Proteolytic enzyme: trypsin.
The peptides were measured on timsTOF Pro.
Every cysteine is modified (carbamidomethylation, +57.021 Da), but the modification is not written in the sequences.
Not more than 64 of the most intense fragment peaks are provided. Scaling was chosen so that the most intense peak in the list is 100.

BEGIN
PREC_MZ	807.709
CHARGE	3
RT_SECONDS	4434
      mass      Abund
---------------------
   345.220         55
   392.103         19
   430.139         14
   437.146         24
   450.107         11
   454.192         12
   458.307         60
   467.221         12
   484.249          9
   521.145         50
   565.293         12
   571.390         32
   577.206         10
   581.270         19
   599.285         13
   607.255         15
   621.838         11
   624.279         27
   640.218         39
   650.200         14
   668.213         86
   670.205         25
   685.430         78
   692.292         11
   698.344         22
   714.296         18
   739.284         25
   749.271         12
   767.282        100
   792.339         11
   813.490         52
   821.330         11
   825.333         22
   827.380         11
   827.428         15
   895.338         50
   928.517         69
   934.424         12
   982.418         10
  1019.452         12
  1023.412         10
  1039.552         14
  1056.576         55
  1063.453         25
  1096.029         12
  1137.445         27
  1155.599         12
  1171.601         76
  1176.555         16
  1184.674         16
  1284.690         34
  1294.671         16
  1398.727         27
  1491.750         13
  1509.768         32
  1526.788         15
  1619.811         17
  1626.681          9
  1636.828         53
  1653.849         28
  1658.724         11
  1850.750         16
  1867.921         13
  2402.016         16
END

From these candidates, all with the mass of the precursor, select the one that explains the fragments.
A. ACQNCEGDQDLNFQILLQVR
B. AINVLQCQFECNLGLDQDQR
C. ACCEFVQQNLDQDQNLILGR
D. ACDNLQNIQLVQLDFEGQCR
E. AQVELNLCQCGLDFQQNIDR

Selected: C, ACCEFVQQNLDQDQNLILGR. Matched b and y ions per candidate: 0 for A, 0 for B, 18 for C, 0 for D and 0 for E.

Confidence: confident
Peak identities: 345.220 [y3 +LGR], 458.307 [y4 +I], 571.390 [y5 +L], 685.430 [y6 +N], 813.490 [y7 +Q], 928.517 [y8 +D], 1056.576 [y9 +Q], 1171.601 [y10 +D], 1284.690 [y11 +L], 1398.727 [y12 +N], 1526.788 [y13 +Q], 392.103 [b3 +ACC], 521.145 [b4 +E], 668.213 [b5 +F], 767.282 [b6 +V], 895.338 [b7 +Q], 1137.445 [b9 +QN], 1850.750 [b15], 1039.552 [y9-NH3], 1509.768 [y13-NH3], 1636.828 [y14-H2O], 650.200 [b5-H2O], 749.271 [b6-H2O], 640.218 [a5], 739.284 [a6], 437.146 [int. CEF], 450.107 [int. CCE], 484.249 [int. QQNL]